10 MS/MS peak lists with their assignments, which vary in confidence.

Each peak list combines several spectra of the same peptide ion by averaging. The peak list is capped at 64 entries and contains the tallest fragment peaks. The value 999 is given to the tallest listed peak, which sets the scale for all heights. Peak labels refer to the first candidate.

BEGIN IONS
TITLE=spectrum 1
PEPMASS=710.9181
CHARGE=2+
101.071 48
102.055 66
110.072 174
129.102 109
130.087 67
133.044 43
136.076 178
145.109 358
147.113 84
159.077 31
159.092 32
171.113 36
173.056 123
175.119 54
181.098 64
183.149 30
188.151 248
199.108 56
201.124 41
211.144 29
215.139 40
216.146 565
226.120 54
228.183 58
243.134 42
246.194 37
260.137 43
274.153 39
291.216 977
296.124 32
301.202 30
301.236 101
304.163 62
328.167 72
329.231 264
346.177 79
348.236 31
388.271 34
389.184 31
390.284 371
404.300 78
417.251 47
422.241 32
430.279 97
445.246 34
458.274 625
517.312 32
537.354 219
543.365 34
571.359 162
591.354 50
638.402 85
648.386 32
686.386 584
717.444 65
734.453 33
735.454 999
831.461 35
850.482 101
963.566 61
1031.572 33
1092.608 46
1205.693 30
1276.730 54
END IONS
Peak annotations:
y1 +K[+144.1021]	291.216
y2 +V	390.284
y3 +F	537.354
y4 +T	638.402
y5 +P	735.454
y6 +D	850.482
y7 +L	963.566
y8 +E	1092.608
y9 +I	1205.693
b1 +[+144.1021]-A	216.146
b2 +I	329.231
b3 +E	458.274
b4 +L	571.359
b5 +D	686.386
y5-H2O	717.444
a1	188.151
a2	301.236
a3	430.279
a4	543.365
int. PT-CO	171.113
int. PT-H2O	181.098
int. PT	199.108
int. IE-CO	215.139
int. IE	243.134
int. PTF-H2O	328.167
int. PTF	346.177
int. PTFV	445.246
E immonium	102.055
cleaved tag	145.109
Call: [+144.1021]-AIELDPTFVK[+144.1021] [very high]

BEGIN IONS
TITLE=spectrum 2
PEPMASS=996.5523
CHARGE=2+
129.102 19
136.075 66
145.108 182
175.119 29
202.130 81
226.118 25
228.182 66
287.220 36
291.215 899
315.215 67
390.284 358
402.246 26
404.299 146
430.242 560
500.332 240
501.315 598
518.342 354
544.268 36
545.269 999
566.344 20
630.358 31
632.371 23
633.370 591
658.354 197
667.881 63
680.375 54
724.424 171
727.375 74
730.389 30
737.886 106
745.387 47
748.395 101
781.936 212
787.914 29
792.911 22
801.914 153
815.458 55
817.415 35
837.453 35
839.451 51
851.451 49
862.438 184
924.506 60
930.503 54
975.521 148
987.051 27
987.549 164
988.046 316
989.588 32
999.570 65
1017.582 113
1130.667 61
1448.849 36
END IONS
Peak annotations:
y1 +K[+144.1021]	291.215
y2 +V	390.284
y3 +Q	518.342
y4 +D	633.370
y5 +D	748.395
y6 +N	862.438
y7 +L	975.521
y9 2+ +SK[+144.1021]	667.881
y10 2+ +L	724.424
y11 2+ +D	781.936
y12 2+ +D	839.451
b1 +[+144.1021]-G	202.130
b2 +L	315.215
b3 +D	430.242
b4 +D	545.269
b5 +L	658.354
b6 +S	745.387
b7 +K[+144.1021]	1017.582
b8 +L	1130.667
b10 2+ +ND	680.375
b11 2+ +D	737.886
b12 2+ +Q	801.914
b13 2+ +V	851.451
y3-H2O	500.332
y3-NH3	501.315
y5-H2O	730.389
b6-H2O	727.375
b7-H2O	999.570
b12-H2O 2+	792.911
a2	287.220
a3	402.246
a5	630.358
a7	989.588
p-H2O 2+	987.549
p-NH3 2+	988.046
cleaved tag	145.108
Call: [+144.1021]-GLDDLSK[+144.1021]LNDDQVK[+144.1021] [very high]

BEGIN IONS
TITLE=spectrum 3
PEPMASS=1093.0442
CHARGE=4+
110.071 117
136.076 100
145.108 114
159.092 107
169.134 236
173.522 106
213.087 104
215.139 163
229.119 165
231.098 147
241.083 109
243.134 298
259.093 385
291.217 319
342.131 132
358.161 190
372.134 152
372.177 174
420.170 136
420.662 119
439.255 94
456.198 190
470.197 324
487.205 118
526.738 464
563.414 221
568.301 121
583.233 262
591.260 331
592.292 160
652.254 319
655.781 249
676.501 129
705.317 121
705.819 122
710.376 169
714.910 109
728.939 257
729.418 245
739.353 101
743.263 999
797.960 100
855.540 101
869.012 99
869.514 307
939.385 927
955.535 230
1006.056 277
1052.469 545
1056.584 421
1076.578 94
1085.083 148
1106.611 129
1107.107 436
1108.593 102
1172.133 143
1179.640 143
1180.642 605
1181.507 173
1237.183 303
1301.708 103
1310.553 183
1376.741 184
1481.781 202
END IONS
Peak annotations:
y1 +K[+144.1021]	291.217
y2 +K[+144.1021]	563.414
y3 +I	676.501
y11 2+	869.514
y13 2+ +GD	955.535
y14 2+ +T	1006.056
y15 2+ +T	1056.584
y16 2+ +T	1107.107
y17 2+ +F	1180.642
y18 2+ +L	1237.183
b2 +[+144.1021]-C[+57.0215]D	420.170
b3 +Y	583.233
b4 +C[+57.0215]	743.263
b6 +PV	939.385
b7 +I	1052.469
b8 +E	1181.507
b9 +E	1310.553
y17-NH3 2+	1172.133
int. ET-H2O	213.087
int. IE-CO	215.139
int. EV	229.119
int. ET	231.098
int. EE-H2O	241.083
int. IE	243.134
int. EE	259.093
int. EEV	358.161
int. IEE	372.177
int. PVIE	439.255
int. EEVE	487.205
int. PVIEE	568.301
Y immonium	136.076
cleaved tag	145.108
Call: [+144.1021]-C[+57.0215]DYC[+57.0215]PVIEEVEETQLFTTTGDK[+144.1021]NTNETTEIK[+144.1021]K[+144.1021] [very high]

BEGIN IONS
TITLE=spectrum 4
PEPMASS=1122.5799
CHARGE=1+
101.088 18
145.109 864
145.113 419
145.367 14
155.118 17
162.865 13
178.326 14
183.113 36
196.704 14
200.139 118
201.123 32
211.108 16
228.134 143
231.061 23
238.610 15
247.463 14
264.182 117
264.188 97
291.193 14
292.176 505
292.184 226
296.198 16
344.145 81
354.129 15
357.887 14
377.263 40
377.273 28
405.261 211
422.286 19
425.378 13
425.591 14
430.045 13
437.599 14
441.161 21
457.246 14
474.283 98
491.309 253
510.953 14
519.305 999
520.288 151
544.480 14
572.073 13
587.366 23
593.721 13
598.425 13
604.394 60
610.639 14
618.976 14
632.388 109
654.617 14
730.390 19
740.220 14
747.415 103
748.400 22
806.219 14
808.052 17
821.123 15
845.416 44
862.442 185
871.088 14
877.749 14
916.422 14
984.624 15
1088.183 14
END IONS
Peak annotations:
b1 +[+144.1021]-F	292.176
b2 +L	405.261
b3 +N	519.305
b4 +I	632.388
b5 +D	747.415
b6 +D	862.442
b5-NH3	730.390
b6-NH3	845.416
a1	264.182
a2	377.263
a3	491.309
a4	604.394
int. LN-CO	200.139
int. LN	228.134
int. DD	231.061
int. IDD	344.145
cleaved tag	145.109
Call: [+144.1021]-FLNIDDIE [very high]

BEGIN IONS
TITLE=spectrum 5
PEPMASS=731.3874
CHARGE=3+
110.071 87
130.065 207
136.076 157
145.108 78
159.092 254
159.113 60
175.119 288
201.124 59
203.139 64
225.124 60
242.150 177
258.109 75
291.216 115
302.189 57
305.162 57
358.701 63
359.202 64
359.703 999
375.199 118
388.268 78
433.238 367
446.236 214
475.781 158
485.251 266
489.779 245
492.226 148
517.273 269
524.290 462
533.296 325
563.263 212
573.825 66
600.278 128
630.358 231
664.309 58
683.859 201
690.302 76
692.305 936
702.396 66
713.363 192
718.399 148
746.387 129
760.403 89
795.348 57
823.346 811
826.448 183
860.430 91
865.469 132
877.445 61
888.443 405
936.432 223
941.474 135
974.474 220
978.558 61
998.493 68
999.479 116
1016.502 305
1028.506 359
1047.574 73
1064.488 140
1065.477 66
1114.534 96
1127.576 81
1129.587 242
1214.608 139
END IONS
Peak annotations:
y1 +R	175.119
y3 +YF	485.251
y4 +D	600.278
y5 +I	713.363
y6 +I	826.448
y7 +D	941.474
y8 +S	1028.506
y9 +V	1127.576
y10 +S	1214.608
b3 2+ +[+144.1021]-GK[+144.1021]E	302.189
b4 +D	718.399
b4 2+	359.703
b5 +F	865.469
b5 2+	433.238
b6 +L	978.558
b6 2+	489.779
b7 2+ +S	533.296
b10 2+ +VSD	683.859
y2-NH3	305.162
b7-H2O	1047.574
b7-H2O 2+	524.290
b8-H2O 2+	573.825
int. LS	201.124
int. K[+144.1021]ED	517.273
Y immonium	136.076
cleaved tag	145.108
Call: [+144.1021]-GK[+144.1021]EDFLSVSDIIDYFR [very high]

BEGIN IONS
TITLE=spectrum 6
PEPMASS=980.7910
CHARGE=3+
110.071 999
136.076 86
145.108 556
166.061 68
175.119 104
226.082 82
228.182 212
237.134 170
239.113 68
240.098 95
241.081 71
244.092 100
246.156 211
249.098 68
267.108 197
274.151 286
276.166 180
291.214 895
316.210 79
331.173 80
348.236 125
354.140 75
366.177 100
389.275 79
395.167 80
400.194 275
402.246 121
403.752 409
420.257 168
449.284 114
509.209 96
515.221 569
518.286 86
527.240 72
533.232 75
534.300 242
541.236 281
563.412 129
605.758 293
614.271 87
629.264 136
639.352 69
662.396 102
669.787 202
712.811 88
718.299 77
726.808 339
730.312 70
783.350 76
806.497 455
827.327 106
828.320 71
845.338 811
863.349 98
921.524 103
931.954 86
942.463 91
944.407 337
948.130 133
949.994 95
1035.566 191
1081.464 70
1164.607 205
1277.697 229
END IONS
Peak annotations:
y1 +K[+144.1021]	291.214
y2 +E	420.257
y3 +N	534.300
y4 +K[+144.1021]	806.497
y4 2+	403.752
y5 +D	921.524
y6 +N	1035.566
y6 2+	518.286
y7 +E	1164.607
y8 +L	1277.697
y8 2+	639.352
y13 2+	949.994
b1 +[+144.1021]-E	274.151
b2 +G	331.173
y2-H2O	402.246
b3-H3PO4	400.194
b4-H3PO4	515.221
b5-H3PO4	629.264
b6-H3PO4	730.312
b7-H3PO4	845.338
b8-H3PO4	944.407
b9-H3PO4	1081.464
b9-H3PO4 2+	541.236
b10-H3PO4 2+	605.758
b11-H3PO4 2+	669.787
b12-H3PO4 2+	726.808
b13-H3PO4 2+	783.350
a1	246.156
p-H3PO4 3+	948.130
int. EN-H2O	226.082
int. VH	237.134
int. HE-CO	239.113
int. EN	244.092
int. HE-H2O	249.098
int. HE	267.108
int. VHE	366.177
int. HEQ	395.167
int. HEQN	509.209
H immonium	110.071
cleaved tag	145.108
Call: [+144.1021]-EGS[+79.9663]DNTDVHEQNILENDK[+144.1021]NEK[+144.1021] [moderate]; or [+144.1021]-EGSDNT[+79.9663]DVHEQNILENDK[+144.1021]NEK[+144.1021] [very low]
Positional isomers that this scan does not fully resolve.

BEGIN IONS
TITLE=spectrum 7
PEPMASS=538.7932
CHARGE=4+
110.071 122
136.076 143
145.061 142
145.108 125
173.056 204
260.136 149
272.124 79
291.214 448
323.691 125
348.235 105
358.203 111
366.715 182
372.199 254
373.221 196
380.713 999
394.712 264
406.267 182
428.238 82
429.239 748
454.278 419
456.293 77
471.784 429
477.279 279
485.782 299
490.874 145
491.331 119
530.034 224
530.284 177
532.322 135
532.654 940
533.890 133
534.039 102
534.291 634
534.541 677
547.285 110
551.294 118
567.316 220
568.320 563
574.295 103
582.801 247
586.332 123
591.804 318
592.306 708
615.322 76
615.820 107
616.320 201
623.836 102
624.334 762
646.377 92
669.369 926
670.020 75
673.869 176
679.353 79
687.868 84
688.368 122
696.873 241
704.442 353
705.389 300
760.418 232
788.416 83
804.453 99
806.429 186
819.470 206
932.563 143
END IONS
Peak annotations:
y1 +K[+144.1021]	291.214
y2 +Y	454.278
y3 +N	568.320
y4 +T	669.369
y5 +H	806.429
y8 2+ +YNV	591.804
y10 2+ +PI	696.873
b1 +[+144.1021]-D	260.136
b3 +K[+144.1021]N	646.377
b3 2+	323.691
b4 +N	760.418
b4 2+	380.713
b5 2+ +P	429.239
b6 2+ +I	485.782
b7 2+ +Y	567.316
b8 2+ +N	624.334
b9 2+ +V	673.869
y3-NH3	551.294
y5-H2O	788.416
y5-H2O 2+	394.712
y8-H2O 2+	582.801
y10-H2O 2+	687.868
b4-NH3 2+	372.199
b8-NH3 2+	615.820
p-H2O 4+	534.291
p-NH3 4+	534.541
H immonium	110.071
Y immonium	136.076
cleaved tag	145.108
y10-H2O 2+ 13C	688.368
Call: [+144.1021]-DK[+144.1021]NNPIYNVHTNYK[+144.1021] [very high]

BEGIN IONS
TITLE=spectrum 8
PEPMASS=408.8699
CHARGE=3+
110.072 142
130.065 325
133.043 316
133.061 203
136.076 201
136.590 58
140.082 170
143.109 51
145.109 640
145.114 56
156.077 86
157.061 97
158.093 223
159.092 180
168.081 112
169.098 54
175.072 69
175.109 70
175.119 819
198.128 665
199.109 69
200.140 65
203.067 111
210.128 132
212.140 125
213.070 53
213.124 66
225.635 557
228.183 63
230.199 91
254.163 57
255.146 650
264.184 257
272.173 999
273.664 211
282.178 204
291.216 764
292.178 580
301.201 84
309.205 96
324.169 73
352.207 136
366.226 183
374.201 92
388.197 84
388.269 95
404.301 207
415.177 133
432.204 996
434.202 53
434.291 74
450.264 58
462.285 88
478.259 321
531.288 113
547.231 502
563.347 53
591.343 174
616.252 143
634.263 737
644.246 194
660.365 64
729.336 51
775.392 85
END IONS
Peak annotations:
y1 +R	175.119
y2 +P	272.173
y2 2+	136.590
y3 +C[+57.0215]	432.204
y4 +D	547.231
y5 +S	634.263
b1 +[+144.1021]-F	292.178
b2 +W	478.259
b3 +L	591.343
y1-NH3	158.093
y2-H2O	254.163
y2-NH3	255.146
y3-NH3	415.177
y5-H2O	616.252
y6-H2O	729.336
b4-H2O	660.365
b5-H2O	775.392
a1	264.184
a2	450.264
a3	563.347
int. SD-CO	175.072
int. SD	203.067
C(cam) immonium	133.043
W immonium	159.092
cleaved tag	145.109
Call: [+144.1021]-FWLSDC[+57.0215]PR [very high]

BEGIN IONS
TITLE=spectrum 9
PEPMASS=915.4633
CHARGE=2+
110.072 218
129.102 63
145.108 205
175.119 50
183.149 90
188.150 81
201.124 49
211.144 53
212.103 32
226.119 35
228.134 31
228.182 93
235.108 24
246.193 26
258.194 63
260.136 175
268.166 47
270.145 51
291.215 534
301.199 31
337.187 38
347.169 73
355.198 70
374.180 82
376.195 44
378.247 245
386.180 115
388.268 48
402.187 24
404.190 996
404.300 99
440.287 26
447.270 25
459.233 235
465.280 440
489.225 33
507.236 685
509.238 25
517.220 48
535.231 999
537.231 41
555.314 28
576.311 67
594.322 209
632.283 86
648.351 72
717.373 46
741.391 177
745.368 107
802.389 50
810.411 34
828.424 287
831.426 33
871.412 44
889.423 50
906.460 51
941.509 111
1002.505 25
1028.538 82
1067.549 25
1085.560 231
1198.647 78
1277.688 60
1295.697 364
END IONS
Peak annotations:
y1 +K[+144.1021]	291.215
y2 +S	378.247
y3 +S	465.280
y4 +E	594.322
y5 +F	741.391
y6 +S	828.424
y7 +L	941.509
y8 +S	1028.538
y9 +G	1085.560
y10 +L	1198.647
y11 +P	1295.697
y11 2+	648.351
b1 +[+144.1021]-D	260.136
b2 +S	347.169
b3 +G	404.190
b4 +M	535.231
b5 +P	632.283
b6 +L	745.368
b7 +G	802.389
b8 +S	889.423
b9 +L	1002.505
y3-H2O	447.270
y4-H2O	576.311
y6-H2O	810.411
y9-H2O	1067.549
y11-H2O	1277.688
b3-H2O	386.180
b4-H2O	517.220
b8-H2O	871.412
a3	376.195
a4	507.236
a6	717.373
p-H2O 2+	906.460
int. PL-CO	183.149
int. SL	201.124
int. PL	211.144
int. SF	235.108
int. PLG	268.166
int. PLGS	355.198
int. PLGSLS	555.314
cleaved tag	145.108
Call: [+144.1021]-DSGMPLGSLSFESSK[+144.1021] [very high]

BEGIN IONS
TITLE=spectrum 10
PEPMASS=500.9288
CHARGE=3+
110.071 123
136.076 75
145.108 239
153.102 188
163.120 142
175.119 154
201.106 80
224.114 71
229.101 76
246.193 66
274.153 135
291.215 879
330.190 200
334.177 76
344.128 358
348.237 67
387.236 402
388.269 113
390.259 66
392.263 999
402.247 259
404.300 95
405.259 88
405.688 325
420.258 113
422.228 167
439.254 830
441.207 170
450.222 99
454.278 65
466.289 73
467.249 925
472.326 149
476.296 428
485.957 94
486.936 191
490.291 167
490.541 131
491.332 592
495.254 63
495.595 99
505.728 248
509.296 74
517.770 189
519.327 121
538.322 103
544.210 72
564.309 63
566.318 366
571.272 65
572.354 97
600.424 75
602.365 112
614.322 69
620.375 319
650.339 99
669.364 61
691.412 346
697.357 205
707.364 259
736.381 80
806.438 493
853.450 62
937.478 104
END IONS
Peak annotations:
y1 +K[+144.1021]	291.215
y2 +T	392.263
y3 +V	491.332
y4 +E	620.375
y5 +A	691.412
y6 +D	806.438
y7 +M	937.478
y8 2+ +P	517.770
b2 +[+144.1021]-AN	330.190
b3 +H	467.249
b6 2+ +PMD	405.688
b7 2+ +A	441.207
b8 2+ +E	505.728
y4-H2O	602.365
b3-NH3	450.222
a3	439.254
p-NH3 3+	495.254
int. PM-CO	201.106
int. PM	229.101
int. PMD	344.128
int. PMDAE	544.210
H immonium	110.071
cleaved tag	145.108
p-NH3 3+ 13C	495.595
Call: [+144.1021]-ANHPMDAEVTK[+144.1021] [very high]

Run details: Source species: Plasmodium falciparum. Peptide fragmentation: HCD.